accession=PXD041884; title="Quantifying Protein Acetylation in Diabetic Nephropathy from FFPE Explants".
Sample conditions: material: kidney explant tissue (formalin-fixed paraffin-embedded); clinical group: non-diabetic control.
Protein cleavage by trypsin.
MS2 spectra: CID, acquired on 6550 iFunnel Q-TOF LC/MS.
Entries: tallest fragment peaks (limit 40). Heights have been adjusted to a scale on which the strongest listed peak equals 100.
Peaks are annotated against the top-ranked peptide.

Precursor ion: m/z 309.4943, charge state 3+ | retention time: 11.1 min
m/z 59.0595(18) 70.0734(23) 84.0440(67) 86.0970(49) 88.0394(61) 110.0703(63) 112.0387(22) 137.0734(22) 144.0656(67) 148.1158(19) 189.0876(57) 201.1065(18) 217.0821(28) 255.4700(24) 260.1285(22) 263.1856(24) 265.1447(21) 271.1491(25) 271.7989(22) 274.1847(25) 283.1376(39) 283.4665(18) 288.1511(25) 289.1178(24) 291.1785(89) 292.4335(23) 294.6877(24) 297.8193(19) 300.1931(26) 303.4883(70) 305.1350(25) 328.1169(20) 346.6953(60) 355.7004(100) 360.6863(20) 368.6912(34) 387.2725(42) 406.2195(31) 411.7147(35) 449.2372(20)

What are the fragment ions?
y6++ 355.7004, y5++ 291.1785, prec-H2O+++ 303.4883, immonium E-H2O 84.0440, immonium H 110.0703, a1+ 88.0394, y6-H2O++ 346.6953, a2+ 189.0876, immonium L/I 86.0970, y3+ 387.2725, y7++ 406.2195, b2+ 217.0821, y7+++ 271.1491, y2+ 274.1847, b3-H2O+ 328.1169

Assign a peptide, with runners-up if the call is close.
DTEGHLVR (0.98)